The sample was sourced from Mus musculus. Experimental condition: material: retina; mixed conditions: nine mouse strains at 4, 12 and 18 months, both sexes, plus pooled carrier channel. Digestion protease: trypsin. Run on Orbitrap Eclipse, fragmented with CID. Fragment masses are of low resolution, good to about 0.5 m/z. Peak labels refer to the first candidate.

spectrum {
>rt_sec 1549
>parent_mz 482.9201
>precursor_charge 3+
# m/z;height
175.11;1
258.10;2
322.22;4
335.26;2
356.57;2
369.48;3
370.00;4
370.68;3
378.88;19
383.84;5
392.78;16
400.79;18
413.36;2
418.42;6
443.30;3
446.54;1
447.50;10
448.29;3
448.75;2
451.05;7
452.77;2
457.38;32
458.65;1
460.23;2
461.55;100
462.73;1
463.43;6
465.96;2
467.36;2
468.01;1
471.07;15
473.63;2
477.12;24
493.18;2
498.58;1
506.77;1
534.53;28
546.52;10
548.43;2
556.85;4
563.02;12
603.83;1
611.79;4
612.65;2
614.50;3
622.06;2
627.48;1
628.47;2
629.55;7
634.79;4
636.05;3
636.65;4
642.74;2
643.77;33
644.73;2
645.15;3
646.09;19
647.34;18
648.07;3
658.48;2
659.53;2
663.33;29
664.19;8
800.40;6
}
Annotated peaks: 392.78: b4++, 400.79: y6++, 418.42: b1, 457.38: b5++, 463.43: y3, 477.12: precursor-H2O+++, 534.53: y4, 546.52: b2, 556.85: b7++, 629.55: b3-H2O, 663.33: y5, 664.19: y5 isotope, 800.40: y6
Sequences that fit:
1. [TMTpro]-LQTHEAQC[Carbamidomethyl]R - very strong
Molecular formula: C53[13C]7H100N18[15N]2O19S
Error: +1.0 ppm
Cleavages seen: 7 of 8
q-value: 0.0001
From protein: Zinc finger and BTB domain-containing protein 4 (Zbtb4, Q5F293)
Residues: 225-233
Measured neutral mass: 1445.738 Da
Order taken from the database: C8-R9